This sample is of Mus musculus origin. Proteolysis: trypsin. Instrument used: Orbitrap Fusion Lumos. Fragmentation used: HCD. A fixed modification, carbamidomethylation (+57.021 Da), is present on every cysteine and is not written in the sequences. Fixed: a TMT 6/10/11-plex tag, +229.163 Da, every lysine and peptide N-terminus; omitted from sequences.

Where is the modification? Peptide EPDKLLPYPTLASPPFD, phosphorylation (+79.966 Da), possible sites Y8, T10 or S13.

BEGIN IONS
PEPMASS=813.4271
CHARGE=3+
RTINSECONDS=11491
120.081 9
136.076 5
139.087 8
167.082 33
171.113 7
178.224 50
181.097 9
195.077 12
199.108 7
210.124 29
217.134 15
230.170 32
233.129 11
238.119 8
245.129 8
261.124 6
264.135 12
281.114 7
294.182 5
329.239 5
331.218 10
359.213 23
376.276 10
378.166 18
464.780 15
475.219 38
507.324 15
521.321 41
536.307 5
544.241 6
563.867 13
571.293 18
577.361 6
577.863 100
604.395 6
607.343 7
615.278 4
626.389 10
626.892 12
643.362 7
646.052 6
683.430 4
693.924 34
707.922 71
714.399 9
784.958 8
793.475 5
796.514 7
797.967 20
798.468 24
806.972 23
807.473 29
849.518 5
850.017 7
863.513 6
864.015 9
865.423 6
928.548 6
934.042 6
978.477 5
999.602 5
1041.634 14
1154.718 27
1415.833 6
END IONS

The site is S13, and the peptide is written EPDKLLPYPTLAS(+79.97)PPFD. S13 accounts for b10²⁺ at 806.972 and b11²⁺ at 863.513, which T10 cannot do. Placement on S13 fits b8²⁺ at 707.922, b10²⁺ at 806.972 and b11²⁺ at 863.513; placement on Y8 does not.

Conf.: 98%
Fragment ions: 281.11: y2; 378.17: y3; 475.22: y4; 359.21: b1; 571.29: b3; 928.55: b4; 464.78: b4²⁺; 1041.63: b5; 521.32: b5²⁺; 1154.72: b6; 577.86: b6²⁺; 626.39: b7²⁺; 707.92: b8²⁺; 806.97: b10²⁺; 863.51: b11²⁺; 544.24: y5-H3PO4; 615.28: y6-H3PO4; 797.97: b10-H2O²⁺; 331.22: a1; 171.11: int. PT-CO; 181.10: int. PT-H2O; 199.11: int. PT; 217.13: int. PF-CO; 233.13: int. PY-CO; 245.13: int. PF; 261.12: int. PY; 683.43: int. PDKL; 796.51: int. PDKLL; 120.08: Imm-F; 136.08: Imm-Y; 230.17: intact tag; 626.89: b7²⁺+i; 798.47: b10-H2O²⁺+i; 807.47: b10²⁺+i; 864.02: b11²⁺+i